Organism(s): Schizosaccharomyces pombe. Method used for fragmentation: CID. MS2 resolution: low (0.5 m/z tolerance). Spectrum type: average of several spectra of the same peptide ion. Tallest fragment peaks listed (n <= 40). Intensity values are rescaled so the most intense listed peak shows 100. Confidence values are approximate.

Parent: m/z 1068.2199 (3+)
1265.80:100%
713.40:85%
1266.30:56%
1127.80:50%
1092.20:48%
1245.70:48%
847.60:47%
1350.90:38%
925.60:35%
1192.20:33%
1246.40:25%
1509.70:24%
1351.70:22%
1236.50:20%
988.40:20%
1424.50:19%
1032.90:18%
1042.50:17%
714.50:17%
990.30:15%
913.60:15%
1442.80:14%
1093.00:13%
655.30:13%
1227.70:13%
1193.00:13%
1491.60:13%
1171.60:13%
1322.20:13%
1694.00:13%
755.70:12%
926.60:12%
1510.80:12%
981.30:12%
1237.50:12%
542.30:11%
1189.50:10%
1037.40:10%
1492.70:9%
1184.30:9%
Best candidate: ELLM[Oxidation]GIFEAGFERPSPIQEESIPIALSGR
Confidence: confident
Competing matches: none in contention
Modified residues: oxidation on M4
Molecular formula: C143H228N36O45S
Calculated monoisotopic mass: 3201.6380 Da
Protein: Putative ATP-dependent RNA helicase ste13 (ste13, Q09181)
Protein positions: 54-82
Taxon: Schizosaccharomyces pombe
Order taken from the database: E1-L3, M4-G5, G10-F11, P14-Q18, P23-L26, S27-R29
Annotated peaks:
- b5-H2O, 542.30
- b6-H2O, 655.30
- y7, 713.40
- y7 iso1, 714.50
- y14++ or b13++, 755.70
- y16++ or b15++, 847.60
- y9, 913.60
- y17++, 925.60
- y18++, 990.30
- y10, 1042.50
- y20++, 1092.20
- y21++, 1127.80
- y11, 1171.60
- b21++, 1189.50
- y22++, 1192.20
- b22-H2O++, 1236.50
- b22++, 1245.70
- y23++, 1265.80
- y24++, 1322.20
- y25++ or b24++, 1350.90
- y26++, 1424.50
- b26++, 1442.80
- b13-H2O, 1491.60
- b13-H2O iso1, 1492.70
- b13 or y14, 1509.70
- y16, 1694.00